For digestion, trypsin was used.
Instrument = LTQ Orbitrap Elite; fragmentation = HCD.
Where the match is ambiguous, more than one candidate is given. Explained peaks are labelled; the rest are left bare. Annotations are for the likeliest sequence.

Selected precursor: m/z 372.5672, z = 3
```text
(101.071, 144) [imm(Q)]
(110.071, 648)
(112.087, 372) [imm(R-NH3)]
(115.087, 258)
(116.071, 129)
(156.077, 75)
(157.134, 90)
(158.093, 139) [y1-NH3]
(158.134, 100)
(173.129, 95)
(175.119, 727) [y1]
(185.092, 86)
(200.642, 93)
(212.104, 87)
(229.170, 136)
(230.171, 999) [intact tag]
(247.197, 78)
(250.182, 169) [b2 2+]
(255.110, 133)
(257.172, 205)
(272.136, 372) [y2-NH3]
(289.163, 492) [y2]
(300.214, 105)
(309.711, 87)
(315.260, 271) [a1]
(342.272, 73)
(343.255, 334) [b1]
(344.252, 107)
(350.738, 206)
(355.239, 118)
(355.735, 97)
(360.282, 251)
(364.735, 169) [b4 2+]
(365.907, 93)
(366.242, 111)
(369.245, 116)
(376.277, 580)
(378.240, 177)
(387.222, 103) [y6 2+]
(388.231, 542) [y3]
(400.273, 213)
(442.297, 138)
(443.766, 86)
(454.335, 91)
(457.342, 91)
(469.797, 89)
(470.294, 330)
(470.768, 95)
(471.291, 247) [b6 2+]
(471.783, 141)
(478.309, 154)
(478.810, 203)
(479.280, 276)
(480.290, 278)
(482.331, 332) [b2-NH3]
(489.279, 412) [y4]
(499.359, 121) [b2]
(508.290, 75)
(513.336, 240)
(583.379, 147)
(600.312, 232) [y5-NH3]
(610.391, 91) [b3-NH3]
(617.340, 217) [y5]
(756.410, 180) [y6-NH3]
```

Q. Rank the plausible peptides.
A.
- (tmt)-IRQTVNR	99%

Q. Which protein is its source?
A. Transcriptional regulator protein Pur-beta (Purb, O35295), residues 158 to 164 (other genes whose proteins hold it: 1).